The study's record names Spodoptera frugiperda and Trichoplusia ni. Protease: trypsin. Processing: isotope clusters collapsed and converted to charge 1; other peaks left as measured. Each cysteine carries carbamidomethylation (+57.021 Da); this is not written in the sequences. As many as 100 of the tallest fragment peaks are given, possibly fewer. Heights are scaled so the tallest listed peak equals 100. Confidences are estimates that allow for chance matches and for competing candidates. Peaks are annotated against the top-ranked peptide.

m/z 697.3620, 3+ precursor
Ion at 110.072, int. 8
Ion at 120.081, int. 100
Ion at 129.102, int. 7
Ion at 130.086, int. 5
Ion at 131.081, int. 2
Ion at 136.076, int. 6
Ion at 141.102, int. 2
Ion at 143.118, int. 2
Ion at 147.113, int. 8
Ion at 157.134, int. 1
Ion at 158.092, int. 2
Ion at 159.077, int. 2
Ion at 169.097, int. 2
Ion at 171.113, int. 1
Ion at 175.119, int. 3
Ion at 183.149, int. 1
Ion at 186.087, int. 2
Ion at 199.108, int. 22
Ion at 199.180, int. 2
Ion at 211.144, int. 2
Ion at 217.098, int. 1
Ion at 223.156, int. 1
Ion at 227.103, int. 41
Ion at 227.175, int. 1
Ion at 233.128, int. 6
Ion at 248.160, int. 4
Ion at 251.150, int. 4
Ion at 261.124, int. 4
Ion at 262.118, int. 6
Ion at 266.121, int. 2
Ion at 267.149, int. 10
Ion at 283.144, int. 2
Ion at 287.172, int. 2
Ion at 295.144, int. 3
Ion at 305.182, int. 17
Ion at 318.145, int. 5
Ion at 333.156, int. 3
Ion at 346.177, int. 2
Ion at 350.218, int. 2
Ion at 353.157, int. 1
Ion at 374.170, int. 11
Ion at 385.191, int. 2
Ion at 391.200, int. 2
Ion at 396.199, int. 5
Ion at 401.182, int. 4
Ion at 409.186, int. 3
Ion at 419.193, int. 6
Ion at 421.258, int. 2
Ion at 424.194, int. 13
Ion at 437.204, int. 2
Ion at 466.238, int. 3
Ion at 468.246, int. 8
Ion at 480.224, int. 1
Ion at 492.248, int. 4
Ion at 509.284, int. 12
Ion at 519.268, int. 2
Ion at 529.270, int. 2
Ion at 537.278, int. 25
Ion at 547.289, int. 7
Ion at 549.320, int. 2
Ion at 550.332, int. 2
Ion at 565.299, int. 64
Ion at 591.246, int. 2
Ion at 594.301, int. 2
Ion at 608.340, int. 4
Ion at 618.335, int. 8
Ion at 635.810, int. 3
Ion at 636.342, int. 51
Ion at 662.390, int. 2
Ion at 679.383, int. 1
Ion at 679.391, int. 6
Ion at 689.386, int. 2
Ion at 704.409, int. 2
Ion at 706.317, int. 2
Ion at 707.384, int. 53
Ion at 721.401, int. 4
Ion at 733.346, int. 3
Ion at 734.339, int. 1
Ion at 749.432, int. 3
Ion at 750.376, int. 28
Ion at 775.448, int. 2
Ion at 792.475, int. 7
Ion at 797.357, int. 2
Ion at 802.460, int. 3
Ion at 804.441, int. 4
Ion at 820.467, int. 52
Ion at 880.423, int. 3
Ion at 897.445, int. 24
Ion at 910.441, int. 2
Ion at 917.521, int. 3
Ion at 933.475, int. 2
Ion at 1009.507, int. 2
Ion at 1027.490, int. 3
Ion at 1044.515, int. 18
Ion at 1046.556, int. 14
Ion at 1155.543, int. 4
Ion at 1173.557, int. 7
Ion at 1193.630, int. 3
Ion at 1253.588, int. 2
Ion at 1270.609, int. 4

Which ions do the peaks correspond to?
110.072: imm H | 120.081: imm F | 129.102: y1-H2O | 130.086: y1-NH3 | 131.081: a2 | 136.076: imm Y | 141.102: int. AP-CO | 143.118: int. VA-CO | 147.113: y1 | 158.092: int. NA-CO | 159.077: b2 | 169.097: int. AP | 171.113: int. VA | 183.149: int. LP-CO | 186.087: int. NA | 199.108: int. PE-CO | 211.144: int. LP | 223.156: int. HL-CO | 227.103: int. PE | 233.128: int. PY-CO | 248.160: y2 | 251.150: int. HL | 261.124: int. PY | 262.118: int. FN | 267.149: int. FF-CO | 287.172: y3-H2O | 295.144: int. FF | 305.182: y3 | 318.145: int. PYG | 333.156: int. FNA | 350.218: int. HLV | 353.157: int. SGAH | 374.170: int. PEF | 396.199: a5 | 409.186: int. FFN | 419.193: int. PYGT | 421.258: int. AHLV | 424.194: b5 | 468.246: y4 | 480.224: int. FFNA | 509.284: a6 | 519.268: b6-H2O | 537.278: b6 | 547.289: y5-H2O | 565.299: y5 | 618.335: b7-H2O | 635.810: y11²⁺ | 636.342: b7 | 679.391: a8 | 706.317: int. PEFFNA | 707.384: b8 | 733.346: y7-NH3 | 750.376: y7 | 792.475: a9 | 802.460: b9-H2O | 820.467: b9 | 880.423: y8-NH3 | 897.445: y8 | 917.521: b10 | 1027.490: y9-NH3 | 1044.515: y9 | 1046.556: b11 | 1155.543: y10-H2O | 1173.557: y10 | 1193.630: b12 | 1253.588: y11-NH3 | 1270.609: y11

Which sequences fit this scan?
ASGAHLVALPEFFNAPYGTK
Estimated confidence: 99%

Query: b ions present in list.
b2, b5, b6, b7, b8, b9, b10, b11 and b12.

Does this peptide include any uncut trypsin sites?
No, none.